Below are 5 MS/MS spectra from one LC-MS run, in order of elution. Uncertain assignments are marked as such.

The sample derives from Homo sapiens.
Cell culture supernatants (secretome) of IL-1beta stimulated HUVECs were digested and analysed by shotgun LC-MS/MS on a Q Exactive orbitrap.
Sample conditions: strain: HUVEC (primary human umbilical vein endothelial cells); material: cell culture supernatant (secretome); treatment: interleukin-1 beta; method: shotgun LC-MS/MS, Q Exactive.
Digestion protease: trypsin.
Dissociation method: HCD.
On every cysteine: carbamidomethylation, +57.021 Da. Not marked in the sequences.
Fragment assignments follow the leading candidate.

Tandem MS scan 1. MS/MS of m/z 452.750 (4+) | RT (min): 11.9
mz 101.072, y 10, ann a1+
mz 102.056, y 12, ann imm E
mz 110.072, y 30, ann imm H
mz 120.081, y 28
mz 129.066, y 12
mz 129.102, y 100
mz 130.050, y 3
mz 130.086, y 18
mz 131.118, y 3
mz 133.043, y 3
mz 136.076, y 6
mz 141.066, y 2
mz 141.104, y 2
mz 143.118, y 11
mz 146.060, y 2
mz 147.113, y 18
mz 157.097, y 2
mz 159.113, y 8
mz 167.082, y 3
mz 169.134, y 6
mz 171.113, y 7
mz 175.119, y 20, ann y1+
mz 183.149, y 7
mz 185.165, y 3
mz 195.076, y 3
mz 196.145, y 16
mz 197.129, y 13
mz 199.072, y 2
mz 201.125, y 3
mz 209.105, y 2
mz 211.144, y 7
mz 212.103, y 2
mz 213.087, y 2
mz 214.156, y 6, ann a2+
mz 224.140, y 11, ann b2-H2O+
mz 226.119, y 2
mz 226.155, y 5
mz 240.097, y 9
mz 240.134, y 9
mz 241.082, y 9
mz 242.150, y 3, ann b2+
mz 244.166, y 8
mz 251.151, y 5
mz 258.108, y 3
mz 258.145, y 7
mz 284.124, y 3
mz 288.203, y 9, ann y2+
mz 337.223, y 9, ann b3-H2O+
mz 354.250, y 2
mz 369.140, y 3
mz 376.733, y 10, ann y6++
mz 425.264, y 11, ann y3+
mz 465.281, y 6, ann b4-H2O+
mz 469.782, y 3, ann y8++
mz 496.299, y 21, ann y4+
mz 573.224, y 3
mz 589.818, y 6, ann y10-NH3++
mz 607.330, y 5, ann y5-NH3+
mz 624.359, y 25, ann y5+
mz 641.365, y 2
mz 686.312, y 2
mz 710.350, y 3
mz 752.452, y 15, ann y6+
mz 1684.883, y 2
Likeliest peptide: QLLQEQESVKQAHLR picked at isotope +1 (fairly confident, 85%)
Monoisotopic mass: 1805.9748 Da
Neutral mass: 1806.971 Da (M+1 peak)

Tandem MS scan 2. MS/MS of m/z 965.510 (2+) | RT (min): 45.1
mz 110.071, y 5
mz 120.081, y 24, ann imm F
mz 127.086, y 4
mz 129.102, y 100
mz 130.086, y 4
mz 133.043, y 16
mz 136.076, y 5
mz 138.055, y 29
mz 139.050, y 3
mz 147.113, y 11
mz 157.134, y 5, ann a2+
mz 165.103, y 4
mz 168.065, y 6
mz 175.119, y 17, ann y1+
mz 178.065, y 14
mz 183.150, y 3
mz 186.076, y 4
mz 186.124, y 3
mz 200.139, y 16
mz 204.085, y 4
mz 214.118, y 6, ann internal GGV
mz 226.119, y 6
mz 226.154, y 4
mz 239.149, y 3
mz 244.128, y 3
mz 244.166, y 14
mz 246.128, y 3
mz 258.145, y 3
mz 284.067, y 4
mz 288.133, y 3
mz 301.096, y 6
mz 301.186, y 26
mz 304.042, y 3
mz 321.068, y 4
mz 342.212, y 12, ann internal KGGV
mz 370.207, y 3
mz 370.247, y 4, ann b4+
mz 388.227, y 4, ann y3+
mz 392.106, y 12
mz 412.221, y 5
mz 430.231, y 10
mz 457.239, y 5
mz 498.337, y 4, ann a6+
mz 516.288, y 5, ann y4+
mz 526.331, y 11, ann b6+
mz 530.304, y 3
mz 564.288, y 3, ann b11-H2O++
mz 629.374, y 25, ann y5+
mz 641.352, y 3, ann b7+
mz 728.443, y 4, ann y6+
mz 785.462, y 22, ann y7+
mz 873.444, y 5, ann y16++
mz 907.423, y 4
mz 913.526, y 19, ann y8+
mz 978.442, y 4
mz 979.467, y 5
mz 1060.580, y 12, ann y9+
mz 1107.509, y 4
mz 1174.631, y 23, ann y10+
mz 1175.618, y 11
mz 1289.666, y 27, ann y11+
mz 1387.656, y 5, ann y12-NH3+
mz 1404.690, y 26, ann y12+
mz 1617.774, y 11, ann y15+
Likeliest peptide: IAKGGVN[Deamidated]DNFQGVLQNVR (confident, 98%)
Monoisotopic mass: 1929.0068 Da
Neutral mass: 1929.005 Da

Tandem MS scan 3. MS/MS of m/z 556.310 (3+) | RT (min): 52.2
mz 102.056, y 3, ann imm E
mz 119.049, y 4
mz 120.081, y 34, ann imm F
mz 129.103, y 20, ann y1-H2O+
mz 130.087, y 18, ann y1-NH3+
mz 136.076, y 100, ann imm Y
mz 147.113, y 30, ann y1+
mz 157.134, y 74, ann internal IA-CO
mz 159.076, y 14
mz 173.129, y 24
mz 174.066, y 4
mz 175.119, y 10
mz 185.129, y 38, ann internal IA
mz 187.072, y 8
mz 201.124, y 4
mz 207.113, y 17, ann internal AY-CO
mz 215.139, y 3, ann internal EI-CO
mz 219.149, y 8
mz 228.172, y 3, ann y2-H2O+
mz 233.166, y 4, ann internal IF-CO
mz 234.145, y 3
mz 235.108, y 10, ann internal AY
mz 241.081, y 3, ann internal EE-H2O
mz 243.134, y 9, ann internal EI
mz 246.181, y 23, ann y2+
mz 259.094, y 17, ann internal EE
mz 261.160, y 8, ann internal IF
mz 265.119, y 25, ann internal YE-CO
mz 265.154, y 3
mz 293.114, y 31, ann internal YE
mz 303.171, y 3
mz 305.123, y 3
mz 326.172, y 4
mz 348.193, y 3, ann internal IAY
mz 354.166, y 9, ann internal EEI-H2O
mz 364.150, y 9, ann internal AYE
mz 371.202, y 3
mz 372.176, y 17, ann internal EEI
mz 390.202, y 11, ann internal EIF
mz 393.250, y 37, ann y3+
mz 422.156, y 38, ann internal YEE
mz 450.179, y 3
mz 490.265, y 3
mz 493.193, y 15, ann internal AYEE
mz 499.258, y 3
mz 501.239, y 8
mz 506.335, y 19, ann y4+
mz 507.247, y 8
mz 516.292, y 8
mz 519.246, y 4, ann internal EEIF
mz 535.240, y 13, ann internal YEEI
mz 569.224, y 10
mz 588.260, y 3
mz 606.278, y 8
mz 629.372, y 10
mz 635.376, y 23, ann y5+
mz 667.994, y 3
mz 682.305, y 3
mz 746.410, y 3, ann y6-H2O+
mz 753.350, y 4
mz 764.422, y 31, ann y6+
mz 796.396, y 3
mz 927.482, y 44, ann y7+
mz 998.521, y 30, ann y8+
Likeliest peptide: [Carbamyl]-QRVKIAYEEIFVK picked at isotope +1 (leaning, 75%); else Q[Deamidated]RVK[Carbamyl]IAYEEIFVK (doubtful, 10%)
Neutral mass: 1665.908 Da (M+1 peak)

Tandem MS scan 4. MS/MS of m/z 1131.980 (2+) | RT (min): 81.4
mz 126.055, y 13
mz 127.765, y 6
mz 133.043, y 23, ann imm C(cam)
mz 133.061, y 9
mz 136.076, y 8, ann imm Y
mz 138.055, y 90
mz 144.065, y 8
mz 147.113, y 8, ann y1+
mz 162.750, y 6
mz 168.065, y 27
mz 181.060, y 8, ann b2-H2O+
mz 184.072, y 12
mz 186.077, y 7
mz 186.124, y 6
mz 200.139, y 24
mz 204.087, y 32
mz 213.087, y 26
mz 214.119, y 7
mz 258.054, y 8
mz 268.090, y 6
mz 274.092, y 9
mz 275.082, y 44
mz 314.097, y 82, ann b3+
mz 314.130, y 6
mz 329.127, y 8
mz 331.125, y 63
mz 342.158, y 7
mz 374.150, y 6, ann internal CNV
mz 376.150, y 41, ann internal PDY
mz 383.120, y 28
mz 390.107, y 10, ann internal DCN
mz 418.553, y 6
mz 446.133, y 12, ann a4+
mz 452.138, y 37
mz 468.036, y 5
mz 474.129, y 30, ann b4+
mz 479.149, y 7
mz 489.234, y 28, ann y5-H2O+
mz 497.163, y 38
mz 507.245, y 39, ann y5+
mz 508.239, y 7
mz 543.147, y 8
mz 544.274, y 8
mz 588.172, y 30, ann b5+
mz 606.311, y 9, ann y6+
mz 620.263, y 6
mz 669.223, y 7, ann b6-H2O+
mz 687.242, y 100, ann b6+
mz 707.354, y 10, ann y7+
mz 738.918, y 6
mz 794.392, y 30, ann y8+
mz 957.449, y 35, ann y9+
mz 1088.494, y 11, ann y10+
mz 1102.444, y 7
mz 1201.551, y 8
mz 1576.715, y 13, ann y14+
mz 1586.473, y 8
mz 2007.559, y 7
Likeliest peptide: [Gln->pyro-Glu]-QSDCNVPDYLMYSTVSGSEK (confident, 99%)
Monoisotopic mass: 2261.9457 Da
Neutral mass: 2261.945 Da

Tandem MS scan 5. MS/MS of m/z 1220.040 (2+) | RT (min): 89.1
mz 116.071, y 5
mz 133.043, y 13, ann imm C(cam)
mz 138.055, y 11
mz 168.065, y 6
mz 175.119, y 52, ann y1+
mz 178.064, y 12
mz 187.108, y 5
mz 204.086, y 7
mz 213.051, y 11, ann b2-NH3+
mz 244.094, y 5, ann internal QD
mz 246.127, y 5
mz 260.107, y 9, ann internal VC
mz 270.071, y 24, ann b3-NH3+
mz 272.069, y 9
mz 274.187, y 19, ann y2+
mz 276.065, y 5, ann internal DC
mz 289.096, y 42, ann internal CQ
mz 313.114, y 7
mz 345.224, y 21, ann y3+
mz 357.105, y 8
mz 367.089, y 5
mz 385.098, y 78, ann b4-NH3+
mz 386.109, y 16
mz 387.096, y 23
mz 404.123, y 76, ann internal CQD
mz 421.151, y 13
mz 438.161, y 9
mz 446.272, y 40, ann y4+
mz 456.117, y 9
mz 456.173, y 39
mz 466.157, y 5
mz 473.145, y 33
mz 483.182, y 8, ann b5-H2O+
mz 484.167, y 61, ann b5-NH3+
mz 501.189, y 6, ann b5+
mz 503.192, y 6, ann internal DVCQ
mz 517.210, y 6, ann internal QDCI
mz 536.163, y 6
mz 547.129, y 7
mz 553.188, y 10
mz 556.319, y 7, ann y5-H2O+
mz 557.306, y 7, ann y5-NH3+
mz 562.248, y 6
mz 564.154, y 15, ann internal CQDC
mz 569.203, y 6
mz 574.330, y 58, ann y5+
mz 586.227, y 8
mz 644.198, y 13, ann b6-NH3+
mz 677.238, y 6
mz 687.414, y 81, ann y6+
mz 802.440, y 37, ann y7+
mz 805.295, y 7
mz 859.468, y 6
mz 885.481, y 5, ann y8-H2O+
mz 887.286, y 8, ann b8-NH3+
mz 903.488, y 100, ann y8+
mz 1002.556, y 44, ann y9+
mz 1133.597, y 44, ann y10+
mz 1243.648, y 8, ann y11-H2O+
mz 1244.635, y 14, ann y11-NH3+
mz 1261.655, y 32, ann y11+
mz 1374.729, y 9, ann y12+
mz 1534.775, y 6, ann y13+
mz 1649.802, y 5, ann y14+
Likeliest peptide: DNGDVCQDCIQMVTDIQTAVR picked at isotope +1 (leaning, 75%); else DN[Deamidated]GDVCQDCIQMVTDIQTAVR (doubtful, 5%); else DNGDVCQ[Deamidated]DCIQMVTDIQTAVR (doubtful, 5%)
Neutral mass: 2438.065 Da (M+1 peak)